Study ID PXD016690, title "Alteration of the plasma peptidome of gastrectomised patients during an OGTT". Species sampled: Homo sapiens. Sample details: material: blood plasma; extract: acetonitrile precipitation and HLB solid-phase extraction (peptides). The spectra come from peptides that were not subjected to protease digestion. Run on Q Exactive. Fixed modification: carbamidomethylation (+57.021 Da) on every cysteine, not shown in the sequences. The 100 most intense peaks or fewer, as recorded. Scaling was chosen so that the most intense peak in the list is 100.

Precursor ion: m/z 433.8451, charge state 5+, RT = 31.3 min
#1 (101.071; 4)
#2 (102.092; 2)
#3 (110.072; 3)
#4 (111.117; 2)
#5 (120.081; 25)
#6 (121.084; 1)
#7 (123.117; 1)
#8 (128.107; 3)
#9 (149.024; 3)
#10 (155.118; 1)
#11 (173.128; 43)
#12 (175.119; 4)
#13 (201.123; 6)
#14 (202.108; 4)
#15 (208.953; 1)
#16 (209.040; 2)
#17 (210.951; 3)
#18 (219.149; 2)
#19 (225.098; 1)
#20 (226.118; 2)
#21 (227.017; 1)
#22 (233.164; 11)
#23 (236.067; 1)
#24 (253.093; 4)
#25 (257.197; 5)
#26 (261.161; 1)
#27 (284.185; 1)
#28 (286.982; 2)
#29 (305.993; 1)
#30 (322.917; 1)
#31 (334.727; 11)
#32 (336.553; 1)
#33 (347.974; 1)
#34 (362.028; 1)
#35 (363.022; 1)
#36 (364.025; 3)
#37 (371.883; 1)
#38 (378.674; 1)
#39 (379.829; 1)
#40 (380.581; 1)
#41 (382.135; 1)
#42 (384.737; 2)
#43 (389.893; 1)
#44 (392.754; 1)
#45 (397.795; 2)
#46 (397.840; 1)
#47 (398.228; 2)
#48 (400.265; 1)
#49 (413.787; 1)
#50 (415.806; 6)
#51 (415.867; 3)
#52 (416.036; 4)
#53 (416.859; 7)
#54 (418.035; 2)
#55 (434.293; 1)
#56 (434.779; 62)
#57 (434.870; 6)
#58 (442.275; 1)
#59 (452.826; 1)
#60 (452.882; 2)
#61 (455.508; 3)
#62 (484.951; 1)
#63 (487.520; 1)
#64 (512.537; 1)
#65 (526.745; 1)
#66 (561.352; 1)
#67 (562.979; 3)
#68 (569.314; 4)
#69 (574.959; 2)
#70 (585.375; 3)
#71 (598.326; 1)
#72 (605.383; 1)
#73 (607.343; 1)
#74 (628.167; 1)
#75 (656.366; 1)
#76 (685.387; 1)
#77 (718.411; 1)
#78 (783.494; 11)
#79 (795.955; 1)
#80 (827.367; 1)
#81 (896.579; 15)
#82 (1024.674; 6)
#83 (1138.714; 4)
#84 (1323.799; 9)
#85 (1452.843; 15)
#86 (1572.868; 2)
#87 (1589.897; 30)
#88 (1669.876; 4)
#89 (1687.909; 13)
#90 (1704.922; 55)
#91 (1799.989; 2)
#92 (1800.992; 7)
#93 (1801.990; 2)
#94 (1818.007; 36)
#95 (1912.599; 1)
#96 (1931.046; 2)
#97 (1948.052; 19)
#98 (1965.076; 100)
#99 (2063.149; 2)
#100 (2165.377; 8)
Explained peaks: imm H 110.072, imm F 120.081, imm F 13C 121.084, a2 173.128, y1 175.119, b2 201.123, DH-CO internal 225.098, FL-CO internal 233.164, DH internal 253.093, FL internal 261.161, DHE internal 382.135, y3 400.265, y12+++ 484.951, y9-NH3++ 561.352, y10++ 605.383, y12-NH3++ 718.411, y6 783.494, y7 896.579, y8 1024.674, y9 1138.714, y11 1323.799, y12 1452.843, y13-NH3 1572.868, y13 1589.897, y14-NH3 1687.909, y14 1704.922, y15-H2O 1799.989, y15-NH3 1800.992, y15-NH3 13C 1801.990, y15 1818.007, y16-NH3 1948.052, y16 1965.076
Rank 1: TVFLDHENANKILNRPKR, very high
Formula: C95H157N31O27
Mass error: +1.2 ppm
Share of listed intensity explained: 68%
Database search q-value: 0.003
Taxon: Homo sapiens
Observed mass: 2164.189 Da